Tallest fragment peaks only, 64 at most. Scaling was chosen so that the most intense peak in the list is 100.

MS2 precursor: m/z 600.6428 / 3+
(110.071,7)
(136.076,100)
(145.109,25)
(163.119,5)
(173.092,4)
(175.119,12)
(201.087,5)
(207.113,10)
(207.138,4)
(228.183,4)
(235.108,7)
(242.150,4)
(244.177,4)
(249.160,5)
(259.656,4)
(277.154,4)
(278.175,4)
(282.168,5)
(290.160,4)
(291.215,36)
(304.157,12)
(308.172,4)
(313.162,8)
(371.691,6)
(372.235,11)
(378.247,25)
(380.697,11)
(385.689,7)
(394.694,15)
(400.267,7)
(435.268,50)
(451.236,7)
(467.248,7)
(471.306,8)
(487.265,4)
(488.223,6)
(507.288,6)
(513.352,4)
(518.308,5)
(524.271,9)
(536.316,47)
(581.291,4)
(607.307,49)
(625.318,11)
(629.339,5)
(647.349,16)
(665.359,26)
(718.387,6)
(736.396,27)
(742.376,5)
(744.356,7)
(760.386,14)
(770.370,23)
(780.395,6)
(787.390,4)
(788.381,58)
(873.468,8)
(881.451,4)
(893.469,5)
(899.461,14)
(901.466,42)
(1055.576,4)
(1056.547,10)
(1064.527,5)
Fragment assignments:
* 291.22 = y1
* 378.25 = y2
* 435.27 = y3
* 536.32 = y4
* 665.36 = y5
* 736.40 = y6
* 899.46 = y7
* 282.17 = b1
* 467.25 = b3
* 524.27 = b4
* 625.32 = b5
* 313.16 = b5^2
* 788.38 = b6
* 394.69 = b6^2
* 901.47 = b7
* 451.24 = b7^2
* 1064.53 = b8
* 518.31 = y4-H2O
* 259.66 = y4-H2O^2
* 647.35 = y5-H2O
* 718.39 = y6-H2O
* 881.45 = y7-H2O
* 607.31 = b5-H2O
* 304.16 = b5-H2O^2
* 770.37 = b6-H2O
* 385.69 = b6-H2O^2
* 760.39 = a6
* 873.47 = a7
* 173.09 = internal AE-CO
* 201.09 = internal AE
* 207.11 = internal YA-CO
* 235.11 = internal YA
* 249.16 = internal YL-CO
* 277.15 = internal YL
* 110.07 = Imm-H
* 136.08 = Imm-Y
* 145.11 = whole tag
Rank 1: [+144.1021]-HGQGTYLYAETGSK[+144.1021]
Est. probability: 99%
Modified residues: an iTRAQ 4-plex tag on the N-terminus and an iTRAQ 4-plex tag on K14
Chemical formula: C74[13C]6H122N20[15N]2O25
Calculated mass: 1798.9093 Da
Error: -1.5 ppm
Bonds covered: 12 of 13
Species: Mus musculus
Neutral mass: 1798.907 Da
Residues the ladder does not order: G2-Q3

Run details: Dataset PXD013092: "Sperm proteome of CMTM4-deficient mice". Derived from Mus musculus. Sample details: material: sperm; itraq mix: Cmtm4 knockout and wild type. The proteins had been digested by trypsin. Acquired on Q Exactive.